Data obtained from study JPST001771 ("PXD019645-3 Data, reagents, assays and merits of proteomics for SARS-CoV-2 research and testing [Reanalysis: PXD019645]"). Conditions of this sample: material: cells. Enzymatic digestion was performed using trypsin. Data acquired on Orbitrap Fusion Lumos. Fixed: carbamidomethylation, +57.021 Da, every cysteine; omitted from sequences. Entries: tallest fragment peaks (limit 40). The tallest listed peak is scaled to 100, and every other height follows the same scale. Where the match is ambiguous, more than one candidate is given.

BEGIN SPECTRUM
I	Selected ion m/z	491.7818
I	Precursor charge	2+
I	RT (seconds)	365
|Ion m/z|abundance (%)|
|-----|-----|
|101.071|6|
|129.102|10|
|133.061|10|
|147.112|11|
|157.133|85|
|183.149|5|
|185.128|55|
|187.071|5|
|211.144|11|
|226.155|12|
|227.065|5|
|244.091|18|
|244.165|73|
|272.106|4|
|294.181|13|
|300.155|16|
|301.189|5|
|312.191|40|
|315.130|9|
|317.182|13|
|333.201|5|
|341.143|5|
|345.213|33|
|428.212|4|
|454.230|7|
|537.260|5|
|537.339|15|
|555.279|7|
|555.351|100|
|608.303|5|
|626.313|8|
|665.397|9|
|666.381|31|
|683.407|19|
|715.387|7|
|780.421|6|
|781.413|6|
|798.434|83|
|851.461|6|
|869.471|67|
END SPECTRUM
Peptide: LADQPLTPK 0.99
Modified residues: none | Elemental formula: C44H75N11O14 | Theoretical neutral mass: 981.5495 Da | Mass error: -0.5 ppm | Backbone bonds with an ion: 7 of 8 | Precursor neutral mass: 981.549 Da | Order not fixed by the main ion series: P5-L6
Fragment matches:
555.351,y5
157.133,a2
798.434,y7
244.165,y2
869.471,y8
185.128,b2
312.191,internal PLT
345.213,y3
666.381,y6-NH3
683.407,y6
244.091,internal DQ
300.155,b3
537.339,y5-H2O
294.181,internal PLT-H2O
226.155,y2-H2O
147.112,y1
211.144,internal PL
129.102,y1-H2O
315.130,internal ADQ
665.397,y6-H2O
454.230,internal DQPL
781.413,y7-NH3
780.421,y7-H2O
101.071,imm(Q)
851.461,y8-H2O
333.201,y6-H2O++
341.143,internal DQP
183.149,internal PL-CO
187.071,internal AD
428.212,b4